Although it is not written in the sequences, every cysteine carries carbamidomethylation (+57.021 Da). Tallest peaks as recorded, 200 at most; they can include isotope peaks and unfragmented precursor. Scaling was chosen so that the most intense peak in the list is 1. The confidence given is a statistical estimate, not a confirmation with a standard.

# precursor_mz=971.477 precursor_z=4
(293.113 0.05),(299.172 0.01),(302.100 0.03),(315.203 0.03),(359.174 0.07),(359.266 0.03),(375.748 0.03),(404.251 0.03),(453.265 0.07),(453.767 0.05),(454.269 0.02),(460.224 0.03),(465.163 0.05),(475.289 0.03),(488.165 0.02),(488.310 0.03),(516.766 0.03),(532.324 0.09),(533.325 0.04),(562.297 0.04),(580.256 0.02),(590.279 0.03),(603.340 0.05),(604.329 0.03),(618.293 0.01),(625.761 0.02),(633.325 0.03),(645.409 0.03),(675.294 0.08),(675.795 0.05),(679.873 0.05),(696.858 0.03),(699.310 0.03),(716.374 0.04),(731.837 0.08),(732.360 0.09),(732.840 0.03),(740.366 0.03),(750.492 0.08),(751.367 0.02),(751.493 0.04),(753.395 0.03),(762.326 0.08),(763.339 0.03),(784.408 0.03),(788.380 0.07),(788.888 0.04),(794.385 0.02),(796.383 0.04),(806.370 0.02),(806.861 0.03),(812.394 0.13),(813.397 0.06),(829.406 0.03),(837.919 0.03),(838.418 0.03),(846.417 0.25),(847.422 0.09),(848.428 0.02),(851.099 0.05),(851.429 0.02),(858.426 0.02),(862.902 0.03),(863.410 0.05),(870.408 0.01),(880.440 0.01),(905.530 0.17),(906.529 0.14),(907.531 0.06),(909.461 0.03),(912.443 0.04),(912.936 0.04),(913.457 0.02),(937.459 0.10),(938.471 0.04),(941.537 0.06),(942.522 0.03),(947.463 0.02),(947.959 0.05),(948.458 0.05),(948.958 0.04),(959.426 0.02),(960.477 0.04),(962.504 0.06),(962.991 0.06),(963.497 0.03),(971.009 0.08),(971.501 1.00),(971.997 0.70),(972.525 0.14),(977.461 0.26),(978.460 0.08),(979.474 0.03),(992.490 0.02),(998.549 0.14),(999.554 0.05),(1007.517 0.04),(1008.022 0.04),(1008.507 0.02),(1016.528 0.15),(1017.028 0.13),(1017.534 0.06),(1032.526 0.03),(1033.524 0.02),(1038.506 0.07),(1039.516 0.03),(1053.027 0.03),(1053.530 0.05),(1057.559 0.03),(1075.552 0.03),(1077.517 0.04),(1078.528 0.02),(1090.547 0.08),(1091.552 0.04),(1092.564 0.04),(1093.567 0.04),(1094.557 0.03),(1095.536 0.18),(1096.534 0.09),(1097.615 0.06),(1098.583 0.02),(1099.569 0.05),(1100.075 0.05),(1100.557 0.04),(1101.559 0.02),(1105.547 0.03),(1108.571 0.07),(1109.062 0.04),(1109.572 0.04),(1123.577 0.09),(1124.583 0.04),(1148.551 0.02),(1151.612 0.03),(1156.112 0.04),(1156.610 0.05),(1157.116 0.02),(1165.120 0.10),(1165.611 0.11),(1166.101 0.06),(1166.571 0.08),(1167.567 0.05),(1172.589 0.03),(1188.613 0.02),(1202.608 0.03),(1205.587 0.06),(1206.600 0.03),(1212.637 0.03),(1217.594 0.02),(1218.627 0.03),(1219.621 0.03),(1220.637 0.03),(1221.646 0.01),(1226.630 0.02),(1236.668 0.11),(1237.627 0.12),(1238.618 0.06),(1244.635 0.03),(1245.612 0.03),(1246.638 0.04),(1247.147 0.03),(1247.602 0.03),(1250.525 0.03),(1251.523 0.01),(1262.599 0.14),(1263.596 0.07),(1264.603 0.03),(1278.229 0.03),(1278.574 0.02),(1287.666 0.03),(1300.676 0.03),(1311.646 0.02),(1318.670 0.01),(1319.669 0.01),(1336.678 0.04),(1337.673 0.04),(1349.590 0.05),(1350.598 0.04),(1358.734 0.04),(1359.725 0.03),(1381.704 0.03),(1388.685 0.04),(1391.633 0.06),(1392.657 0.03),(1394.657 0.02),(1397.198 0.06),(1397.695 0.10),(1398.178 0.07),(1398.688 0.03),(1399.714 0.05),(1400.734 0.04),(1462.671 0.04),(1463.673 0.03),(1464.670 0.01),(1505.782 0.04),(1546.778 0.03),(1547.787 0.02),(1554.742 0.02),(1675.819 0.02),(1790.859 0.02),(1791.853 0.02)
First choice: EFGIDHLPTLIYFEDKIPSIYEGDLMNEDEVLK (prob. 0.90)
Mods: none
Theoretical neutral mass: 3881.8961 Da
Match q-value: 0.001
Source protein: Thioredoxin domain-containing protein (PSYICH_LOCUS13822, A0A9P0DBS1)
Protein positions: 633-665
Order not fixed by the main ion series: E1-H6, T9-L10, K16-I17, P18-S19, N27-E28, V31-K33
Fragment assignments: int. YE (293.113); int. EGD (302.100); int. LMN (359.174); y3 (359.266); int. DKIP (454.269); int. YEGD (465.163); int. NEDE (488.165); y4 (488.310); b10 2+ (562.297); y5 (603.340); b6 (699.310); b7-H2O (794.385); b7 (812.394); b7 isotope (813.397); y7-NH3 (829.406); y7 (846.417); y7 isotope (847.422); y7 2nd isotope (848.428); b8 (909.461); y8 (977.461); y8 isotope (978.460); b9-H2O (992.490); b17-H2O 2+ (1007.517); b17-H2O 2+ isotope (1008.022); b17 2+ (1016.528); b17 2+ isotope (1017.028); b17 2+ 2nd isotope (1017.534); y18-NH3 2+ (1038.506); y9 (1090.547); y9 isotope (1091.552); y9 2nd isotope (1092.564); y9 3rd isotope (1093.567); y19-H2O 2+ (1095.536); b19-H2O 2+ (1099.569); b19-H2O 2+ isotope (1100.075); b10-H2O (1105.547); b19 2+ (1108.571); b10 (1123.577); b10 isotope (1124.583); b20-H2O 2+ (1156.112); b20-H2O 2+ isotope (1156.610); b20-H2O 2+ 2nd isotope (1157.116); b20 2+ (1165.120); y10 (1205.587); y10 isotope (1206.600); b11 (1236.668); b21-H2O 2+ (1237.627); b21 2+ (1246.638); b21 2+ isotope (1247.147); y11 (1262.599); y11 isotope (1263.596); y11 2nd isotope (1264.603); b12-H2O (1381.704); b24-NH3 2+ (1388.685); y12 (1391.633); b24 2+ (1397.198); b24 2+ isotope (1397.695); b12 (1399.714); b13 (1546.778); b13 isotope (1547.787); b14 (1675.819); b15 (1790.859); b15 isotope (1791.853)
Likely co-fragmented peptide: NLADEVKDLLDQIGEGGR, 2+, precursor 971.50. Ions: b3 (299.172); y7 (716.374); y11 (1172.589); b11 (1226.630)

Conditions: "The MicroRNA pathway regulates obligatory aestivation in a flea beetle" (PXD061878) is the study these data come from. This one is from Psylliodes chrysocephalus. Whole bodies of four females pooled, urea/thiourea extraction, chloroform/methanol precipitation, trypsin digestion in RapiGest, C18 StageTip cleanup; nano-LC reversed phase on Q Exactive HF, data-dependent top-10 HCD, label-free quantification in MaxQuant. Recorded for this sample: material: whole body, adult females (pool of 4). The proteins had been digested by trypsin. The fragments were produced by HCD.